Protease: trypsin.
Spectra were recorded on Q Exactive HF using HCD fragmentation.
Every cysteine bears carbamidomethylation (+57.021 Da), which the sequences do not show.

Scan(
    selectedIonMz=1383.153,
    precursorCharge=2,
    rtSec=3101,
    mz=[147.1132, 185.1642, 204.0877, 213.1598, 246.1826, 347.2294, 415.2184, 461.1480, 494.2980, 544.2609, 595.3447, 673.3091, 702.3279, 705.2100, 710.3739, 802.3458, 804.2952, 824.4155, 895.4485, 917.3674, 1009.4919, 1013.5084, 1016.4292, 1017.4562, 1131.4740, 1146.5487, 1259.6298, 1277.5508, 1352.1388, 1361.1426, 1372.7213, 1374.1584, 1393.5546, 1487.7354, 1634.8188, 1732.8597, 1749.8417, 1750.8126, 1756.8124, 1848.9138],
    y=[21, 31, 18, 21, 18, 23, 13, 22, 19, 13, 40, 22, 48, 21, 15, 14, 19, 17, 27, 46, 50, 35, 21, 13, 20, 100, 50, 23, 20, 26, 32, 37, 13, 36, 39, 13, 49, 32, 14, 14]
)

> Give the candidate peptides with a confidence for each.
1. VLSDEEEDVDFDIIHNANDTFTVK, probable

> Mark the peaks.
y1 at 147.11, a2 at 185.16, b2 at 213.16, y2 at 246.18, y3 at 347.23, b4 at 415.22, internal-SDEE at 461.15, y4 at 494.30, b5 at 544.26, y5 at 595.34, b6 at 673.31, y6 at 710.37, b7 at 802.35, y7 at 824.42, y8 at 895.45, b8 at 917.37, y9 at 1009.49, b9 at 1016.43, b10 at 1131.47, y10 at 1146.55, y11 at 1259.63, y12 at 1372.72, parent-H2O 2+ at 1374.16, b12 at 1393.55, y13 at 1487.74, y14 at 1634.82, y15 at 1749.84, b15 at 1756.81, y16 at 1848.91

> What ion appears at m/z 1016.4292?
The peak at m/z 1016.4292 is b9: the first 9 residues (VLSDEEEDV), charge 1+.

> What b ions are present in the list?
b2, b4, b5, b6, b7, b8, b9, b10, b12 and b15.

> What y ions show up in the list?
y1, y2, y3, y4, y5, y6, y7, y8, y9, y10, y11, y12, y13, y14, y15 and y16.